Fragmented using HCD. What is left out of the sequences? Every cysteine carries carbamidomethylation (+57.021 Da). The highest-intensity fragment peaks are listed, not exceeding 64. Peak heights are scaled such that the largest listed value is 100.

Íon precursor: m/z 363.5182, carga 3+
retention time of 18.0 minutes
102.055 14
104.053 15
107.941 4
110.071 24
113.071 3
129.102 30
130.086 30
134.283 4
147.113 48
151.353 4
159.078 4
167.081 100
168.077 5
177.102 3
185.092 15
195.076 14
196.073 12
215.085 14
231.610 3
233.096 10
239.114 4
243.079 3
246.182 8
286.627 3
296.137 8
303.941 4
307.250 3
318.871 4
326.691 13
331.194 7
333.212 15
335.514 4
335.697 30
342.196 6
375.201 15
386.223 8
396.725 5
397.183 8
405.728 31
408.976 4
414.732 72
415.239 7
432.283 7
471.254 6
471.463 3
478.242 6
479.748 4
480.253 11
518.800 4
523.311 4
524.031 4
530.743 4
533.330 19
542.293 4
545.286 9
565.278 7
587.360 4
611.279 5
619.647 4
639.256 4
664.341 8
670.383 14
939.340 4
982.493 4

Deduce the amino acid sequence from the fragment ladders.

The precursor at m/z 363.5182, charge 3+, has a neutral mass of 1087.533 Da.

Take water plus a proton (19.018) as the start and read the y series from the C-terminus:
y1 147.113: +128.095 = K
y2 246.182: +99.069 = V
y3 333.212: +87.030 = S
y4 432.283: +99.071 = V
y5 533.330: +101.047 = T
y6 670.383: +137.053 = H
Interval from the last y ion to the full peptide (MH+): 418.16 = a gap of unknown composition

So far the sequence reads [gap 418.16]HTVSVK, with masses in place of the unread parts.

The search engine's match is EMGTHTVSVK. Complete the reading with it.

EMGT weighs 418.152, for the gap of 418.16.
Whole peptide: calculated 1087.533 Da, measured 1087.533.

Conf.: 99%
Fragment ions:
a1	102.055
immonium M	104.053
immonium H	110.071
y1-H2O	129.102
y1-NH3	130.086
y1	147.113
internal GT	159.078
a2	233.096
internal TH	239.114
b2-H2O	243.079
y2	246.182
internal GTH	296.137
y6-H2O²⁺	326.691
y3	333.212
y6²⁺	335.697
y7²⁺	386.223
internal GTHT	397.183
y8-H2O²⁺	405.728
y8²⁺	414.732
y4	432.283
y9-H2O²⁺	471.254
y9²⁺	480.253
y5	533.330
b6-H2O	639.256
y6	670.383